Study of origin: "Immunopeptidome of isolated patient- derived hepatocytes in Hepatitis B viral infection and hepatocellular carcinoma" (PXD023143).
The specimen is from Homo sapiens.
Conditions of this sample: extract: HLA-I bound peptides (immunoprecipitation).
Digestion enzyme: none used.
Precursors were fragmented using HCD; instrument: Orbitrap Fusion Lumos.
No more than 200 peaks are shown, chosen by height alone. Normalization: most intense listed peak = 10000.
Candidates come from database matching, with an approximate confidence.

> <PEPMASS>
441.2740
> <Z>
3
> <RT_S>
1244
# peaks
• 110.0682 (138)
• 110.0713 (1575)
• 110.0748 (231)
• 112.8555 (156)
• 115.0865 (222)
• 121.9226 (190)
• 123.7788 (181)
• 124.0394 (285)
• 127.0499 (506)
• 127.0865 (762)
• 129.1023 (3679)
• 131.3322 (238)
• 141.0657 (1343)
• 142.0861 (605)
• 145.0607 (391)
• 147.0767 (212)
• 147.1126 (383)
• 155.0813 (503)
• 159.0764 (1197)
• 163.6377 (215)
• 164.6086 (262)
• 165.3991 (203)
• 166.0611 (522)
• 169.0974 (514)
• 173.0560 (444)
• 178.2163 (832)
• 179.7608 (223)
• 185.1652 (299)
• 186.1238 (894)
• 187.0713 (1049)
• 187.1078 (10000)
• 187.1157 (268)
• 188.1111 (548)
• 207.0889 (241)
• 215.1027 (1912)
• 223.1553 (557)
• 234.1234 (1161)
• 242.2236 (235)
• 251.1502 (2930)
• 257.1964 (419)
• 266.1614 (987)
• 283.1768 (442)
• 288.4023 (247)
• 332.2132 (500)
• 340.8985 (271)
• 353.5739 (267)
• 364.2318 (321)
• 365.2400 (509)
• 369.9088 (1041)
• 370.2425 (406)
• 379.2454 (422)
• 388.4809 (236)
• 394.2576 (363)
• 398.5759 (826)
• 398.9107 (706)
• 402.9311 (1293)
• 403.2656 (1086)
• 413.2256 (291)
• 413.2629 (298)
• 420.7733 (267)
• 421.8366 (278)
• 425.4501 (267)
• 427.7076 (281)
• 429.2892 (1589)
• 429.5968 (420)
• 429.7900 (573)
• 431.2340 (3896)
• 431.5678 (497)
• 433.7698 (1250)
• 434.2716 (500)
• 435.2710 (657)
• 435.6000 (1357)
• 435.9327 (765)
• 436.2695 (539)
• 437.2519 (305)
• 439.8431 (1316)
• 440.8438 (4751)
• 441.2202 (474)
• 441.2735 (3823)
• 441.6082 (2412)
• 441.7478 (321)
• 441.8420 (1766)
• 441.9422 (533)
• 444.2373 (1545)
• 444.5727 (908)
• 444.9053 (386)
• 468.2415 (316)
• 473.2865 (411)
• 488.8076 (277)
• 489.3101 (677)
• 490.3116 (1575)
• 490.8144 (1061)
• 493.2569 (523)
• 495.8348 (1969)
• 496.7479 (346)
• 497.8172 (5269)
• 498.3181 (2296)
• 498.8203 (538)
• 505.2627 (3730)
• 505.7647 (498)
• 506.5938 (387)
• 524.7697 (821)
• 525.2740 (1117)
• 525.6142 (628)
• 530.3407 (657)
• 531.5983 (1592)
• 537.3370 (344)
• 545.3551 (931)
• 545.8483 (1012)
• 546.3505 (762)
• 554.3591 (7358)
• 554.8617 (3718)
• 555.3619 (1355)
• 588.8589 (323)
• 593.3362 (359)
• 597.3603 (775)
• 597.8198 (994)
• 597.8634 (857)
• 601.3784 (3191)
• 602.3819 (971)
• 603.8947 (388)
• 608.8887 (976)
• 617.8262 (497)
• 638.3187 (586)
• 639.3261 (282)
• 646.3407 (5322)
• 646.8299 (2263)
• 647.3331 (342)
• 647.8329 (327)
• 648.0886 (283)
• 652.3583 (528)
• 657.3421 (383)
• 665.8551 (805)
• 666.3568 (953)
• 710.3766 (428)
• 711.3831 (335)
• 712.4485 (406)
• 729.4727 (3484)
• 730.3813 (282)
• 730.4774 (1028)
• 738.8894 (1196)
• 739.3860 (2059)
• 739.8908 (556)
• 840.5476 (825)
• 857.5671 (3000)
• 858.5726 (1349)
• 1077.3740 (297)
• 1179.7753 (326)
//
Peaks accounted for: 110.0713: Imm-H | 129.1023: y1-18 | 147.1126: y1 | 187.1078: a2 | 188.1111: a2 iso1 | 215.1027: b2 | 332.2132: y8(3+) | 365.2400: y6(2+) | 369.9088: y9(3+) | 370.2425: y9(3+) iso1 | 379.2454: internal-LHK | 394.2576: internal-HKK | 402.9311: y10(3+) | 403.2656: y10(3+) iso1 | 420.7733: y7-17(2+) | 429.2892: y7(2+) | 429.7900: y7(2+) iso1 | 435.2710: precursor-18(3+) | 435.6000: precursor-17(3+) | 435.9327: precursor-17(3+) iso1 | 436.2695: precursor-17(3+) iso2 | 441.2735: precursor(3+) | 441.6082: precursor(3+) iso1 | 441.9422: precursor(3+) iso2 | 497.8172: y8(2+) | 498.3181: y8(2+) iso1 | 498.8203: y8(2+) iso2 | 530.3407: y4 | 545.8483: y9-17(2+) | 546.3505: y9-17(2+) iso1 | 554.3591: y9(2+) | 554.8617: y9(2+) iso1 | 555.3619: y9(2+) iso2 | 593.3362: b5 | 601.3784: y5 | 602.3819: y5 iso1 | 603.8947: y10(2+) | 712.4485: y6-17 | 729.4727: y6 | 730.4774: y6 iso1 | 840.5476: y7-17 | 857.5671: y7 | 858.5726: y7 iso1
Peptide matches:
1. DVLHKKALRNK (99%)
Molecular formula: C58H104N20O15; Monoisotopic mass: 1320.7990 Da; Explained intensity: 48%; Bonds covered: 8 of 10; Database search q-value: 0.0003; Protein's organism: Homo sapiens; Neutral mass: 1320.800 Da; Stretches of unproven order: L8-N10